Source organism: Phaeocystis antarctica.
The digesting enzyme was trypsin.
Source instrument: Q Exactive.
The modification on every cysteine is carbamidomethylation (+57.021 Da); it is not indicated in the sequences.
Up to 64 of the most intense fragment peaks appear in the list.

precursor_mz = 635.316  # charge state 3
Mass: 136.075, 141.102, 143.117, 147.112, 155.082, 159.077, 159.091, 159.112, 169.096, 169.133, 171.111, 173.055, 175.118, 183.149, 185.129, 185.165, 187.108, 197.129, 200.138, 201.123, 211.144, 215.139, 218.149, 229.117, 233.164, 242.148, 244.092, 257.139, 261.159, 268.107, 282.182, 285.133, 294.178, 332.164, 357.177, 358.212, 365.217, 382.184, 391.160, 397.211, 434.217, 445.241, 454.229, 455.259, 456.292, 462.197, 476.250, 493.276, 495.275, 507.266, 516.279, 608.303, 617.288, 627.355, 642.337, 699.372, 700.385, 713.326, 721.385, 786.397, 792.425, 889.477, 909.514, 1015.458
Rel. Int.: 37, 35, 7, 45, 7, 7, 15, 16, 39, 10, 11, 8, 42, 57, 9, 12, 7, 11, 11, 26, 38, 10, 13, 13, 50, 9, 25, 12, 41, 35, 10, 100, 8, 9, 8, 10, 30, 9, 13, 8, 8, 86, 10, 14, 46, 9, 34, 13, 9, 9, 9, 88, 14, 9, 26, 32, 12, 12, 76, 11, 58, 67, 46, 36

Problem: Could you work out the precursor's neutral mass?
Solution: First m/z − 1.00728, then × 3: 1902.926 Da.

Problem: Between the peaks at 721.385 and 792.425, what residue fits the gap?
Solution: Spacing 71.040 -> alanine (A), residue mass 71.037.

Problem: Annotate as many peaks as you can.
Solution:
147.112 → y1
218.149 → y2
365.217 → y3
493.276 → y4
608.303 → y5
721.385 → y6
792.425 → y7
889.477 → y8
445.241 → y8 2+
285.133 → b2
382.184 → b3
495.275 → b4
642.337 → b5
786.397 → b7
1015.458 → b10
200.138 → y2-H2O
201.123 → y2-NH3
476.250 → y4-NH3
257.139 → a2
141.102 → int. PA-CO
155.082 → int. GP
169.096 → int. PA
173.055 → int. GD
183.149 → int. PL-CO
185.129 → int. AI
211.144 → int. PL
229.117 → int. ID
233.164 → int. LF-CO
244.092 → int. DQ
261.159 → int. LF
282.182 → int. PAI
357.177 → int. IDQ
358.212 → int. PLF
391.160 → int. DQF
462.197 → int. DQFA
617.288 → int. PLFSGD

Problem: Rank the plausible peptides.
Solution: FHPLFSGDGGPAIDQFAK
P(correct): 0.99
Not ruled out: none